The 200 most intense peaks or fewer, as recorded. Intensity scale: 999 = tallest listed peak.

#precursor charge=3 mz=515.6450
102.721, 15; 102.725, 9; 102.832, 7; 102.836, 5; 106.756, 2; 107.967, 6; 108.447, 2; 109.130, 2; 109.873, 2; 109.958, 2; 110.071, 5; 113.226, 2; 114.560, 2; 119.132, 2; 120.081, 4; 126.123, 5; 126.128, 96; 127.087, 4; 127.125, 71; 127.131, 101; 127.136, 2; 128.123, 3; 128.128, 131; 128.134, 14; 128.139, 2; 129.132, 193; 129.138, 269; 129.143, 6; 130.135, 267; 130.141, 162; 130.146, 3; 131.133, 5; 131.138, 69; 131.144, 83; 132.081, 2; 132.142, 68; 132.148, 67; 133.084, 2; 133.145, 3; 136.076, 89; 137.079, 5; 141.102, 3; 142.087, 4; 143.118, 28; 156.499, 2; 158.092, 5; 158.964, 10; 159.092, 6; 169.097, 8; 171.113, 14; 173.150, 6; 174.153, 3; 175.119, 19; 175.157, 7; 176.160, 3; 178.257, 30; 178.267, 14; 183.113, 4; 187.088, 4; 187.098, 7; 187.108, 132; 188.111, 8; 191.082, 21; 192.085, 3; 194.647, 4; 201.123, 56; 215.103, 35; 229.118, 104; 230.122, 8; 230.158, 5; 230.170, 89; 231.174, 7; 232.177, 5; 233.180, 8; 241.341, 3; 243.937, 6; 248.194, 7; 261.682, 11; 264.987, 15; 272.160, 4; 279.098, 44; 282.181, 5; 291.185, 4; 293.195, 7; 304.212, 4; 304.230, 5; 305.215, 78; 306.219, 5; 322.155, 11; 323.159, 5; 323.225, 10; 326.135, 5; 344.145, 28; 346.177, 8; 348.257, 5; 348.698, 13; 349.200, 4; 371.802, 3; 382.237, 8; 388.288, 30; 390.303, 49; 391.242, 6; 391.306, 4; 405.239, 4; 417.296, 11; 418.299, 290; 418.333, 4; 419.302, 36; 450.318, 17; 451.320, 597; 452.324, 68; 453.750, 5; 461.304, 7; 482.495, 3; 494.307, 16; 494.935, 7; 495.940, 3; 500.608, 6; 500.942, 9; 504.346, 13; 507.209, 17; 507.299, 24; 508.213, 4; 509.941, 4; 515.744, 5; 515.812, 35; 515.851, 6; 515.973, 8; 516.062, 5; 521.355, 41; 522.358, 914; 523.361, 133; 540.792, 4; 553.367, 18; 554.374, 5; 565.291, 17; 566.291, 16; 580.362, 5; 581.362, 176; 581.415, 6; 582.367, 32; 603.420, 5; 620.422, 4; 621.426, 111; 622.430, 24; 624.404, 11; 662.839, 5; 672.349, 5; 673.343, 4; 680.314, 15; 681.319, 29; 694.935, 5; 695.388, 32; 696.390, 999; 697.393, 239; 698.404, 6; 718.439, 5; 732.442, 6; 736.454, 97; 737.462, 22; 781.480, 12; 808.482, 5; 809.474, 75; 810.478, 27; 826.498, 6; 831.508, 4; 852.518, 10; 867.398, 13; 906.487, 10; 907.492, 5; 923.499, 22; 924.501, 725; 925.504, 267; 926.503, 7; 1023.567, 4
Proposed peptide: [TMTpro]-LYDIDVAK[TMTpro] [99%]
Chemical formula: C59[13C]14H119N11[15N]4O20; Matched intensity: 88%; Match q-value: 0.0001; Protein: Large ribosomal subunit protein uL23 (Rpl23a, P62751); Position in protein: 116-123; Organism: Mus musculus; Measured neutral mass: 1543.913 Da
Marked peaks: 451.320 y_1; 522.358 y_2; 261.682 y_2++; 621.426 y_3; 736.454 y_4; 418.299 b_1; 581.362 b_2; 696.390 b_3; 809.474 b_4; 924.501 b_5; 1023.567 b_6; 504.346 y_2-H2O; 603.420 y_3-H2O; 718.439 y_4-H2O; 906.487 b_5-H2O; 390.303 a_1; 553.367 a_2; 781.480 a_4; 143.118 int. VA-CO; 171.113 int. VA; 187.108 int. DV-CO; 201.123 int. DI-CO; 215.103 int. DV; 229.118 int. DI; 279.098 int. YD; 344.145 int. DID; 507.209 int. YDID; 136.076 imm Y; 305.215 whole tag; 126.123 reporter; 126.128 reporter; 127.125 reporter; 127.131 reporter; 127.136 reporter; 128.123 reporter; 128.128 reporter; 128.134 reporter; 128.139 reporter; 129.132 reporter; 129.138 reporter; 129.143 reporter; 130.135 reporter; 130.141 reporter; 130.146 reporter; 131.133 reporter; 131.138 reporter; 131.144 reporter; 132.142 reporter; 132.148 reporter; 133.145 reporter; 137.079 imm Y M+1; 188.111 int. DV-CO M+1; 230.122 int. DI M+1; 306.219 whole tag M+1; 391.306 a_1 M+1; 419.302 b_1 M+1; 452.324 y_1 M+1; 508.213 int. YDID M+1; 523.361 y_2 M+1; 554.374 a_2 M+1; 582.367 b_2 M+1; 622.430 y_3 M+1; 697.393 b_3 M+1; 737.462 y_4 M+1; 810.478 b_4 M+1; 907.492 b_5-H2O M+1; 925.504 b_5 M+1; 926.503 b_5 M+2

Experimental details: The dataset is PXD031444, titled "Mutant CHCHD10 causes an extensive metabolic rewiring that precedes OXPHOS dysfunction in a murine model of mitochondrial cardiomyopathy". The sample analysed here came from Mus musculus. Conditions of this sample: material: heart. Enzyme: trypsin. Acquisition: HCD on Orbitrap Fusion Lumos.